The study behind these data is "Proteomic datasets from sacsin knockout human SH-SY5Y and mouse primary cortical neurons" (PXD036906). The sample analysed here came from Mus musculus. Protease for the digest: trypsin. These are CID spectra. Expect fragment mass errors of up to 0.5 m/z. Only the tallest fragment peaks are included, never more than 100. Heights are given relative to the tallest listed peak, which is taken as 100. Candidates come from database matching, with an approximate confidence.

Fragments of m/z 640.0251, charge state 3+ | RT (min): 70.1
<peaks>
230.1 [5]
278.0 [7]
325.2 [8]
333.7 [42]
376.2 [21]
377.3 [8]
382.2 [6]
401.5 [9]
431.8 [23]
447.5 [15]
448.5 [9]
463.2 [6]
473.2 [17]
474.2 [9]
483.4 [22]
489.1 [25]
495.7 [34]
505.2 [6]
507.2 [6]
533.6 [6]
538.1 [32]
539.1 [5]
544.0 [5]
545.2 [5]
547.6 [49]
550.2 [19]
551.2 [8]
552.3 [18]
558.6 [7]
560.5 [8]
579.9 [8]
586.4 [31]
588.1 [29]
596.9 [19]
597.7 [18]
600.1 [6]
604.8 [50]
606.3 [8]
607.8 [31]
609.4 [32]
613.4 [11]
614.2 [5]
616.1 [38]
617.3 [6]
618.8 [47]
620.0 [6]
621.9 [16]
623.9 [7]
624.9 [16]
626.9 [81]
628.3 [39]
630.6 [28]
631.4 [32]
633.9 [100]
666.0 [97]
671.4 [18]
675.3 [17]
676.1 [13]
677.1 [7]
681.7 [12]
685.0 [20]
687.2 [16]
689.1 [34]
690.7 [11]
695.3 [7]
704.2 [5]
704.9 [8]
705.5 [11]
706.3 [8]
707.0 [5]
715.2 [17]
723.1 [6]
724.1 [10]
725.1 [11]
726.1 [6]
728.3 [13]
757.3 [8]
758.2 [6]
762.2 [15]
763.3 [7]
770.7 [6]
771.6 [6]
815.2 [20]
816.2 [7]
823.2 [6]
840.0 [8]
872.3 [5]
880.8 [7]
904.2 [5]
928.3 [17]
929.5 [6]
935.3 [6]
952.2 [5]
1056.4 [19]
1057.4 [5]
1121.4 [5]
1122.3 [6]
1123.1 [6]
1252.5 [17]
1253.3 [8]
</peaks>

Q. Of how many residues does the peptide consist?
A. It contains 14 residues.

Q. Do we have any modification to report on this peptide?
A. Yes, the peptide is modified: a TMT 6/10/11-plex tag on the N-terminus.

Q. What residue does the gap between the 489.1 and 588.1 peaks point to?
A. Gap 99.0: valine (V), residue mass 99.1.

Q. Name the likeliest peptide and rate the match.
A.
- (tmt)-GNHQPVQLQVVWQR 0.99

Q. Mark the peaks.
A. y3+ 489.1, y4+ 588.1, y5+ 687.2, y6+ 815.2, y7+ 928.3, y8+ 1056.4, y10+ 1252.5, y10++ 626.9, y11++ 690.7, b3+ 538.1, b4++ 333.7, b6++ 431.8, b7++ 495.7, b8++ 552.3, b9++ 616.1, b10++ 666.0, b11++ 715.2, b13++ 872.3, p-H2O+++ 633.9, b3+ 13C 539.1, y8+ 13C 1057.4

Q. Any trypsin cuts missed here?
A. None were missed.

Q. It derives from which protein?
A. Exosome complex component 10 (Exosc10, P56960), residues 459 to 472.

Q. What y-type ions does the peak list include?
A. y3, y4, y5, y6, y7, y8, y10 and y11.

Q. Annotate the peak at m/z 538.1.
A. m/z 538.1 corresponds to b3+, i.e. the first 3 residues (GNH), charge 1+.